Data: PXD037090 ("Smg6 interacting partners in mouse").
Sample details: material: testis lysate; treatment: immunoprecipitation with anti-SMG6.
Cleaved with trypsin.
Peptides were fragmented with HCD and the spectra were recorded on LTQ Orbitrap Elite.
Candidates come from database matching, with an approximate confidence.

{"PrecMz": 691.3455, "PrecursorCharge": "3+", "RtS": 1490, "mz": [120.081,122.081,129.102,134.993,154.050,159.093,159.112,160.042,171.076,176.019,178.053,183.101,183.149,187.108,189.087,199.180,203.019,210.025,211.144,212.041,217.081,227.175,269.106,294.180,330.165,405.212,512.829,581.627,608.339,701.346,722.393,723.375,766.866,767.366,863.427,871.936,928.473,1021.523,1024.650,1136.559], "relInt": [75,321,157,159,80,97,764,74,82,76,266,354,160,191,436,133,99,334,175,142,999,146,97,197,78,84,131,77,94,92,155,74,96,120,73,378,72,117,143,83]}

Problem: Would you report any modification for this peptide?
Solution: No, none.

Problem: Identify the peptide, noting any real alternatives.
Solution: SELPIMHQDWLNGKEFK
P(correct): 99%
Other candidates: none in contention

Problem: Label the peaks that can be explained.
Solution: 120.08 immonium F, 129.10 y1-H2O, 159.09 immonium W, 183.15 internal LP-CO, 189.09 a2, 211.14 internal LP, 217.08 b2, 269.11 internal MH, 294.18 y2, 330.17 b3, 405.21 y3-H2O, 581.63 y14(3+), 608.34 y5, 701.35 y11(2+), 766.87 y12(2+), 767.37 y12(2+)+i, 863.43 y14-NH3(2+), 871.94 y14(2+), 928.47 y15(2+)